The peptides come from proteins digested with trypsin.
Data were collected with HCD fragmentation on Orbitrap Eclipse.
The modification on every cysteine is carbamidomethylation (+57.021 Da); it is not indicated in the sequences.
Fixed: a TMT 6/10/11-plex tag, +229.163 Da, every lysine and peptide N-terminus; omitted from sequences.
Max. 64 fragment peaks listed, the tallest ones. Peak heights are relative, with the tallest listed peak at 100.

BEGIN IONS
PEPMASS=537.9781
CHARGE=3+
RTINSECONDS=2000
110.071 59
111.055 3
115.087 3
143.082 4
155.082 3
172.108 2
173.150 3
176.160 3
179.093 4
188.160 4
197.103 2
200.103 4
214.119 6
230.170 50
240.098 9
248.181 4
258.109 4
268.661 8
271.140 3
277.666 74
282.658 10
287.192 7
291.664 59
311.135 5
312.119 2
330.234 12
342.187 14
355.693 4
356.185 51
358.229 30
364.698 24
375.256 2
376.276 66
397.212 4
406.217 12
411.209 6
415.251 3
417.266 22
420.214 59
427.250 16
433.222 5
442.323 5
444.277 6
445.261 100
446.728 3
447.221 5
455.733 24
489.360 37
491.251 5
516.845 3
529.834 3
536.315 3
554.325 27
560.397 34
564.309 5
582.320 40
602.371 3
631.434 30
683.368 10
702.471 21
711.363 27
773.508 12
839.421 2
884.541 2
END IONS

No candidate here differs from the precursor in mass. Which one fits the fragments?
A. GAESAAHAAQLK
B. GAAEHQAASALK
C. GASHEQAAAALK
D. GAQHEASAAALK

Answer C: GASHEQAAAALK. The number of matched b and y ions is 4 for A, 5 for B, 17 for C and 9 for D.

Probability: 99%
Identified fragments:
376.276,y1
489.360,y2
560.397,y3
631.434,y4
702.471,y5
773.508,y6
287.192,b1
358.229,b2
445.261,b3
582.320,b4
291.664,b4++
711.363,b5
356.185,b5++
839.421,b6
420.214,b6++
455.733,b7++
491.251,b8++
884.541,y7-NH3
427.250,b3-H2O
564.309,b4-H2O
282.658,b4-H2O++
411.209,b6-H2O++
446.728,b7-H2O++
447.221,b7-NH3++
330.234,a2
417.266,a3
554.325,a4
683.368,a5
115.087,int(AA-CO)
143.082,int(AA)
172.108,int(QA-CO)
200.103,int(QA)
214.119,int(AAA)
240.098,int(EQ-H2O)
258.109,int(EQ)
271.140,int(QAA)
110.071,immonium H
230.170,intact tag